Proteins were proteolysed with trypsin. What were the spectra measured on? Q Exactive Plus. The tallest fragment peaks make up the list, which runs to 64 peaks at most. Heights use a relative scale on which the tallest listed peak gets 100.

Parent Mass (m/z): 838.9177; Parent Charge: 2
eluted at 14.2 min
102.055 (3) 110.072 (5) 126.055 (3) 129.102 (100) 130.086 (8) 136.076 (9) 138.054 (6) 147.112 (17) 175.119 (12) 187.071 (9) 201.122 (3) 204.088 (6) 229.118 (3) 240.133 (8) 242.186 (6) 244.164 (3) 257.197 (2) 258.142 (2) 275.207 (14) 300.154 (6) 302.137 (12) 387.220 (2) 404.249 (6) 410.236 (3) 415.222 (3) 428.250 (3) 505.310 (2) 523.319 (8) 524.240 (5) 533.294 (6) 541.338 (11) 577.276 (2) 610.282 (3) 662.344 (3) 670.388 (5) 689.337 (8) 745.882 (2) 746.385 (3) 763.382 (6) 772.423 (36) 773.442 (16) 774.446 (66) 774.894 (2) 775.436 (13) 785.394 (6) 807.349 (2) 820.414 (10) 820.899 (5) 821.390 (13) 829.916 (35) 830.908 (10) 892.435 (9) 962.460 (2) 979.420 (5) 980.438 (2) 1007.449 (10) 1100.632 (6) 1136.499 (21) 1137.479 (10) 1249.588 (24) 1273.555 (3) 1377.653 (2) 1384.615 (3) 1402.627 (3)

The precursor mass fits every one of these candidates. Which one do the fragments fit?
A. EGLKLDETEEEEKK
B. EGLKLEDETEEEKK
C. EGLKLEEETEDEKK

B, EGLKLEDETEEEKK. Ion types: b and y; matched: 18 for A, 21 for B and 16 for C.

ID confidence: confident
Fragment ions: 129.102: y1-H2O, 829.916: precursor-H2O(2+), 1249.588: y10, 1136.499: y9, 147.112: y1, 275.207: y2, 541.338: b5, 1007.449: y8, 187.071: b2, 892.435: y7, 689.337: y11(2+), 523.319: b5-H2O, 130.086: y1-NH3, 785.394: b7, 763.382: y6, 404.249: y3, 533.294: y4, 300.154: b3, 670.388: b6, 102.055: a1, 428.250: b4, 1273.555: b11, 410.236: b4-H2O, 662.344: y5, 1402.627: b12, 746.385: y12(2+)+i, 1384.615: b12-H2O, 257.197: y2-H2O, 387.220: y3-NH3, 1377.653: y11, 745.882: y12(2+)